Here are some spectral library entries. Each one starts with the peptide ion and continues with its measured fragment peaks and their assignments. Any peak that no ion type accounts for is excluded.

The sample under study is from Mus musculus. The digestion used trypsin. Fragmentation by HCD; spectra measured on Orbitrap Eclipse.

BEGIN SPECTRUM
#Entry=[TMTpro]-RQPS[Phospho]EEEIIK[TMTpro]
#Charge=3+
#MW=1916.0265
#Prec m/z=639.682
|No.|Ion m/z|Height|Ion|
|:-:|:-:|:-:|:-:|
|1|231.161|58|b1++|
|2|295.190|65|b2++|
|3|305.214|92|tag ion|
|4|378.228|134|b4-H3PO4++|
|5|442.749|92|b5-H3PO4++|
|6|451.320|361|y1|
|7|461.315|60|b1|
|8|507.270|66|b6-H3PO4++|
|9|556.259|42|b6++|
|10|564.404|249|y2|
|11|571.791|241|b7-H3PO4++|
|12|572.347|105|b2-NH3|
|13|589.374|50|b2|
|14|607.023|999|precursor-H3PO4+++|
|15|620.780|72|b7++|
|16|628.333|128|b8-H3PO4++|
|17|677.487|121|y3|
|18|684.875|57|b9-H3PO4++|
|19|806.530|70|y4|
|20|935.573|42|y5|
|21|1142.574|121|b7-H3PO4|
|22|1230.687|37|y8-H3PO4|
|23|1255.658|70|b8-H3PO4|
|24|1368.741|96|b9-H3PO4|
END SPECTRUM
Estimated confidence: 99%